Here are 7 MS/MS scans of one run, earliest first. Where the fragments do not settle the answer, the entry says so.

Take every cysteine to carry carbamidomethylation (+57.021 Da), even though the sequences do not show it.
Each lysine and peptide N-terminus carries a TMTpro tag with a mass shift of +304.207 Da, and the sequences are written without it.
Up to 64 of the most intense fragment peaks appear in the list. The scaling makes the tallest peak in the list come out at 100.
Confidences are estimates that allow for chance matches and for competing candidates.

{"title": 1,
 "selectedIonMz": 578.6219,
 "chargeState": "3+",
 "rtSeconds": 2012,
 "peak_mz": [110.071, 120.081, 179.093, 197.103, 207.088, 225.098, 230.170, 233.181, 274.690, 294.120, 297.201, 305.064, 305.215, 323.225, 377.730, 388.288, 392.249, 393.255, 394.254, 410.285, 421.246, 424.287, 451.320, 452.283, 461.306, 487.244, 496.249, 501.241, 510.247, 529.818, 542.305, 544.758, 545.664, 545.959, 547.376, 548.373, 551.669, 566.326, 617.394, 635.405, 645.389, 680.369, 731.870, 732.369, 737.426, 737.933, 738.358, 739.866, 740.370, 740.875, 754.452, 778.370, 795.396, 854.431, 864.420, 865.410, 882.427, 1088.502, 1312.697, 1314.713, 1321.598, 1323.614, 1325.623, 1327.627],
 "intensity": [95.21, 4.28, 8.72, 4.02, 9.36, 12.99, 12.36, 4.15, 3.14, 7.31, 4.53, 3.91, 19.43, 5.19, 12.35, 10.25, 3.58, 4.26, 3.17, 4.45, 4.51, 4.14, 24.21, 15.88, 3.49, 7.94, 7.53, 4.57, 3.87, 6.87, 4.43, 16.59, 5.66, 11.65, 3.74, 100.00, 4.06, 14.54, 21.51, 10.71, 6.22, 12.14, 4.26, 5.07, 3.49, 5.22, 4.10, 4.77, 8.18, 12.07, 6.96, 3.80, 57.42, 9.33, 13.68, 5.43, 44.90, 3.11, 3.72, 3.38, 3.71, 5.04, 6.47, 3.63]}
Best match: FNNDSHS(ph)PK
Certainty: near certain
PTMs: phosphorylation on S7 | Precursor mass error: +0.4 ppm | Species: Homo sapiens | Order taken from the database: none
Annotated peaks: 548.373 y2; 110.071 imm(H); 795.396 b4; 882.427 b5; 451.320 y1; 617.394 y3-H3PO4; 305.215 intact tag; 544.758 b7-H3PO4++; 452.283 b1; 566.326 b2; 864.420 b5-H2O; 225.098 internal SH; 377.730 y4-H3PO4++; 680.369 b3; 545.959 precursor-H3PO4+++; 207.088 internal SH-H2O; 854.431 a5; 754.452 y4-H3PO4; 501.241 b6-H2O++; 421.246 y5-H3PO4++; 120.081 imm(F); 424.287 a1; 197.103 internal SH-CO; 305.064 internal HS(ph); 510.247 b6++; 778.370 b4-NH3; 274.690 y2++; 1088.502 b7-H3PO4

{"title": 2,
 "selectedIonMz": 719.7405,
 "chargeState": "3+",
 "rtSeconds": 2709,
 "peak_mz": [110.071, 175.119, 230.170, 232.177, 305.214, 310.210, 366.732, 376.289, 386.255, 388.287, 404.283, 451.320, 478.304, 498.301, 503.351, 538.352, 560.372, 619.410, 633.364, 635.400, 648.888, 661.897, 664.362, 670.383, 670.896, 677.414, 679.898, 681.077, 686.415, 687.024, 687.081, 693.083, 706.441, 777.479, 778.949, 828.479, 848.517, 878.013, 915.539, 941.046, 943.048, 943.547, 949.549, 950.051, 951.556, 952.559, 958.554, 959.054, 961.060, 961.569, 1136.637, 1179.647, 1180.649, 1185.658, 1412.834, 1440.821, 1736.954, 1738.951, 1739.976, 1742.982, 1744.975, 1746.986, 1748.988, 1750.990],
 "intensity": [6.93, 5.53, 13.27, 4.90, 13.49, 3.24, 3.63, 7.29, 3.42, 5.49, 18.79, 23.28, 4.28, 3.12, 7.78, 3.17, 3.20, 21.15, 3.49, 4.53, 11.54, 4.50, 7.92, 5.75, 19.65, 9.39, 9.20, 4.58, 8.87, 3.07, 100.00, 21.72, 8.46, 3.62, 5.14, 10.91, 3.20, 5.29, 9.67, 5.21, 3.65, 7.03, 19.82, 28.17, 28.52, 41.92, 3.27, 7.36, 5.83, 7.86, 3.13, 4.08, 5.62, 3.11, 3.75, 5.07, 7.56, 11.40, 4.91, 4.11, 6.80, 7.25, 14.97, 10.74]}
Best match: VVGGS(ph)LRGAQAASPAK
Certainty: near certain
PTMs: phosphorylation on S5 | Precursor mass error: +1.5 ppm | Species: Homo sapiens | Order taken from the database: G4-Q10, P14-A15
Annotated peaks: 687.081 precursor-H3PO4+++; 451.320 y1; 619.410 y3; 404.283 b1; 305.214 intact tag; 828.479 y15-H3PO4++; 686.415 b5-H3PO4; 706.441 y4; 503.351 b2; 376.289 a1; 778.949 y14-H3PO4++; 1440.821 b13-H3PO4; 478.304 b7-H3PO4++; 777.479 y5; 310.210 y3++; 848.517 y6; 560.372 b3

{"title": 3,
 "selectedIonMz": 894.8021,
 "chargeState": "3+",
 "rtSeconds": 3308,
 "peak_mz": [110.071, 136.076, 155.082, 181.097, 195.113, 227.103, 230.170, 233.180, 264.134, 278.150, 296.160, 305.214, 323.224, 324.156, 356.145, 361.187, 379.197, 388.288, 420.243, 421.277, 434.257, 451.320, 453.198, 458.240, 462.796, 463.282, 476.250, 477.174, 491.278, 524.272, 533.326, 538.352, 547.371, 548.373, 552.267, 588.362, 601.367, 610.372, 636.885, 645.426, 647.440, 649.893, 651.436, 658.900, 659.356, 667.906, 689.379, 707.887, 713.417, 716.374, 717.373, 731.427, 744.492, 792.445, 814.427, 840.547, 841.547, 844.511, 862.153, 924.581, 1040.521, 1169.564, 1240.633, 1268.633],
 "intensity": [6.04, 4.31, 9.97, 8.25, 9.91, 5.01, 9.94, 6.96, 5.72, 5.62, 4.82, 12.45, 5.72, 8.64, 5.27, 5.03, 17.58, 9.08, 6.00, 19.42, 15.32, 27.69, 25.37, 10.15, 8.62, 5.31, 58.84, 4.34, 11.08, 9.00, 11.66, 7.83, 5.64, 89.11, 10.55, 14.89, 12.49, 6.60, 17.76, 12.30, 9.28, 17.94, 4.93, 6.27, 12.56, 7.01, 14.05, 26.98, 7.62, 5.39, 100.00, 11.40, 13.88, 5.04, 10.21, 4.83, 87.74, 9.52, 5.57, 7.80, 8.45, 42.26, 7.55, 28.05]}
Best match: EGPEPPEEVPPPTT(ph)PPVPK
Certainty: very likely
PTMs: phosphorylation on T14 | Precursor mass error: -0.2 ppm | Species: Homo sapiens | Order taken from the database: P3-E4, P6-E7, P11-T14
Annotated peaks: 717.373 b4; 548.373 y2; 841.547 y5; 1169.564 b8; 1268.633 b9; 451.320 y1; 707.887 y10++; 453.198 internal EPPE; 421.277 y5++; 434.257 b1; 689.379 a4; 744.492 y4; 659.356 y9++; 305.214 intact tag; 491.278 b2; 552.267 internal PPEEV; 814.427 b5; 155.082 internal GP; 195.113 internal PP; 647.440 y3; 324.156 internal PEP; 462.796 y6-H3PO4++; 1040.521 b7; 924.581 y6-H3PO4; 1240.633 a9; 610.372 y9-H3PO4++; 658.900 y10-H3PO4++; 278.150 internal PPT-H2O; 463.282 a2; 356.145 internal PEE; 227.103 internal PE; 296.160 internal PPT; 477.174 internal PPTT(ph)

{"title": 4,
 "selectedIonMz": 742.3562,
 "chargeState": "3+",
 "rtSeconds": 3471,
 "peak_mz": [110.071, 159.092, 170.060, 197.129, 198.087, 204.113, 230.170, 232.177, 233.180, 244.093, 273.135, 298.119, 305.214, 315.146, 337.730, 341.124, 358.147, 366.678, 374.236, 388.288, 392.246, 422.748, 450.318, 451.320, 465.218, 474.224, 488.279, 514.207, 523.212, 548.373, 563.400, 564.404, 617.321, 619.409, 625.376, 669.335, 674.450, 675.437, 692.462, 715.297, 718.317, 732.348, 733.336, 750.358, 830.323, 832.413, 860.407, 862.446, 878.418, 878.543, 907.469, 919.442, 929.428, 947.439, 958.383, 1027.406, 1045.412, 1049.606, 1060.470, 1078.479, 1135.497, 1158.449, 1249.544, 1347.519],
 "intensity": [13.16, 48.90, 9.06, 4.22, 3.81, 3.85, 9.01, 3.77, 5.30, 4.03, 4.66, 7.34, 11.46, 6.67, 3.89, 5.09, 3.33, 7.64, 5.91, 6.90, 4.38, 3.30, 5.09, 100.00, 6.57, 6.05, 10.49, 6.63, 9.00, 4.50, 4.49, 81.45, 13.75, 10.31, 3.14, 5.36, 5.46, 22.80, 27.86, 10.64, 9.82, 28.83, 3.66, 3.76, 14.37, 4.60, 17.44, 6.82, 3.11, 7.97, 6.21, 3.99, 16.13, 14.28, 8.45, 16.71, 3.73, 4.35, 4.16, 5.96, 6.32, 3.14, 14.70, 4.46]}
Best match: S(ph)NEDQSMGNWQIK
Certainty: near certain
PTMs: phosphorylation on S1 | Precursor mass error: -0.6 ppm | Species: Homo sapiens | Order taken from the database: S1-E3, G8-N9
Annotated peaks: 451.320 y1; 564.404 y2; 159.092 imm(W); 732.348 b4-H3PO4; 692.462 y3; 675.437 y3-NH3; 860.407 b5-H3PO4; 1027.406 b6-H2O; 1249.544 b9-H3PO4; 830.323 b4; 947.439 b6-H3PO4; 617.321 b3-H3PO4; 305.214 intact tag; 715.297 b3; 488.279 b2-H3PO4; 958.383 b5; 878.543 y4; 315.146 internal WQ; 1135.497 b8-H3PO4; 1078.479 b7-H3PO4; 674.450 y3-H2O; 1347.519 b9; 1049.606 y6; 244.093 internal NE; 1045.412 b6; 1158.449 b7-H2O

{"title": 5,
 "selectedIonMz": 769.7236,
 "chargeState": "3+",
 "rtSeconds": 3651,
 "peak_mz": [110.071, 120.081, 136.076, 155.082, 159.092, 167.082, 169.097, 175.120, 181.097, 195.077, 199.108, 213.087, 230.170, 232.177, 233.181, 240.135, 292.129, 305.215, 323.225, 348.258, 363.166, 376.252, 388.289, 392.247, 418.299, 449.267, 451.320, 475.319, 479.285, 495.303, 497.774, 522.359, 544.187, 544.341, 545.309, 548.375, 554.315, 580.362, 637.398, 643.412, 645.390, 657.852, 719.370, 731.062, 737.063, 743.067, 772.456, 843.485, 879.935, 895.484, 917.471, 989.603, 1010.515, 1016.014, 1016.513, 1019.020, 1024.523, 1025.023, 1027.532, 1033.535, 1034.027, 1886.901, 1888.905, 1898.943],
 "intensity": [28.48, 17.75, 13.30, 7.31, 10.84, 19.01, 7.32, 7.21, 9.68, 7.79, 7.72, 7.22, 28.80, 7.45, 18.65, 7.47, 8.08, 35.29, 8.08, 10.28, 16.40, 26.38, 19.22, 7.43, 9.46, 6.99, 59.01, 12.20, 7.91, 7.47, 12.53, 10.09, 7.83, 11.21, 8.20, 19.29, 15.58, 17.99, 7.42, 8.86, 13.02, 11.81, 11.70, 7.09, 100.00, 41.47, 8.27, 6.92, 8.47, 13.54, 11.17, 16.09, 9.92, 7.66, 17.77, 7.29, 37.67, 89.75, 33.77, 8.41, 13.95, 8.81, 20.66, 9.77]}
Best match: AVS(ph)VEAAERDWEEK
Certainty: near certain
PTMs: phosphorylation on S3 | Precursor mass error: +2.1 ppm | Species: Homo sapiens | Order taken from the database: S3-E5, A6-R9, W11-E12
Annotated peaks: 737.063 precursor-H3PO4+++; 451.320 y1; 305.215 intact tag; 376.252 b1; 580.362 y2; 895.484 y4; 475.319 b2; 657.852 b10-H3PO4++; 719.370 y9++; 544.341 b3-H3PO4; 917.471 y13-H3PO4++; 159.092 imm(W); 348.258 a1; 1010.515 y5; 643.412 b4-H3PO4; 879.935 b13-H3PO4++; 772.456 b5-H3PO4; 843.485 b6-H3PO4

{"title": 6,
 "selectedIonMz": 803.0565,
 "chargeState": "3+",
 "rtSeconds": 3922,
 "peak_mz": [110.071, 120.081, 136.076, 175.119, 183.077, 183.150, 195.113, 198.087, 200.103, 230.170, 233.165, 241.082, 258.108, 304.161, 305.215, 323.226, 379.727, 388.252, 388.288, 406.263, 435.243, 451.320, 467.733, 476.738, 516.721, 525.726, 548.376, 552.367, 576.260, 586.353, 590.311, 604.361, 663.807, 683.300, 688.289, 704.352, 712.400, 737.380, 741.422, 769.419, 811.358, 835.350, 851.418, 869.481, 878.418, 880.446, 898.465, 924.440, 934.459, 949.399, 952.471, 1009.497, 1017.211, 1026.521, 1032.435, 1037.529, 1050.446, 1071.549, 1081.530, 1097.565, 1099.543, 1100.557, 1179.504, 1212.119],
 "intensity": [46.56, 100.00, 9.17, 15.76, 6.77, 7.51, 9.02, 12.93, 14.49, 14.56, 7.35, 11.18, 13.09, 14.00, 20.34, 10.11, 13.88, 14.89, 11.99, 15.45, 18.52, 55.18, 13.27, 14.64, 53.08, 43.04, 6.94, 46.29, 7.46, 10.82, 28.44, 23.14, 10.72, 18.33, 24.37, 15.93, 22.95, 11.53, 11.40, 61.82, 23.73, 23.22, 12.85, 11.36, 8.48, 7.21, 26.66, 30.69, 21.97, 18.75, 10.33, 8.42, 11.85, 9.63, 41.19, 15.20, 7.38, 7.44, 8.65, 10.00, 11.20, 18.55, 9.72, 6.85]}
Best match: TS(ph)DFNTFLAQEGCTK
Certainty: very likely
PTMs: phosphorylation on S2 | Precursor mass error: +2.2 ppm | Species: Homo sapiens | Order taken from the database: S2-D3, F7-L8
Annotated peaks: 120.081 imm(F); 769.419 y4; 451.320 y1; 552.367 y2; 1032.435 b6-H2O; 590.311 b3-H3PO4; 898.465 y5; 688.289 b3; 835.350 b4; 712.400 y3; 305.215 intact tag; 949.399 b5; 406.263 b1; 200.103 internal AQ; 258.108 internal QE; 851.418 b5-H3PO4; 737.380 b4-H3PO4; 1099.543 b7-H3PO4; 952.471 b6-H3PO4; 1097.565 y7; 1179.504 b7-H2O; 1026.521 y6; 1009.497 y6-NH3; 1050.446 b6; 880.446 y5-H2O

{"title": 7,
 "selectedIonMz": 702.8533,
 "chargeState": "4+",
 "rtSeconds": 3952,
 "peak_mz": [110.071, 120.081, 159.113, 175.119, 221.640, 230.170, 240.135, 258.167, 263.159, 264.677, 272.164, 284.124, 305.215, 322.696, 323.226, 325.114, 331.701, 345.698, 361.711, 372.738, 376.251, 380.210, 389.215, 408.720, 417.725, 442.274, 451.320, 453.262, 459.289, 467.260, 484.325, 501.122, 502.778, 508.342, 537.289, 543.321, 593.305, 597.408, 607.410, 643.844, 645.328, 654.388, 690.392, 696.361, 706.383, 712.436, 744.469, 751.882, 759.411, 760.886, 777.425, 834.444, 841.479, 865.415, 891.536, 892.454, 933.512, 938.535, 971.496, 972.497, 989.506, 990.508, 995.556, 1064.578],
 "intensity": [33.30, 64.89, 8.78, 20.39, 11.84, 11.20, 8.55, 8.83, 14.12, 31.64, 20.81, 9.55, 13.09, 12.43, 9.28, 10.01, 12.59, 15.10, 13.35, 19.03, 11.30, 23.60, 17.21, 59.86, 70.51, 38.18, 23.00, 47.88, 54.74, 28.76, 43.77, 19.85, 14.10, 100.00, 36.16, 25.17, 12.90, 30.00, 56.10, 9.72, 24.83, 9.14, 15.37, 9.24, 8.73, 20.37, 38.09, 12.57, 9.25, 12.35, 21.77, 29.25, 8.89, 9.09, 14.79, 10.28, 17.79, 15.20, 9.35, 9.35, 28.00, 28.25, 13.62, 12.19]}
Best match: HTFSGVAS(ph)VESSSGEAFHVGK
Certainty: long shot
Competing matches: HTFSGVASVESS(ph)SGEAFHVGK [long shot]; HTFSGVASVES(ph)SSGEAFHVGK [long shot]; HTFSGVASVESSS(ph)GEAFHVGK [long shot]
The fragments leave the site open.
Species: Bos taurus
Annotated peaks under the best match: 508.342 y2; 417.725 b5++; 120.081 imm(F); 408.720 b5-H2O++; 607.410 y3; 442.274 b1; 744.469 y4; 537.289 b8-H3PO4++; 110.071 imm(H); 834.444 b5; 467.260 b6++; 543.321 b2; 380.210 b4-H2O++; 451.320 y1; 777.425 b4; 272.164 b2++; 372.738 y4++; 933.512 b6; 389.215 b4++; 690.392 b3; 345.698 b3++; 891.536 y5; 263.159 b2-H2O++; 502.778 b7++; 305.215 intact tag; 760.886 y12-H2O++; 221.640 b1++; 759.411 b4-H2O; 696.361 y11-H2O++

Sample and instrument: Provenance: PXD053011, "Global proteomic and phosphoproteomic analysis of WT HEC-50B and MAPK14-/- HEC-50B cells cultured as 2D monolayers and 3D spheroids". Organism of origin: Homo sapiens. Protease used: trypsin. Acquisition: HCD on Orbitrap Exploris 480.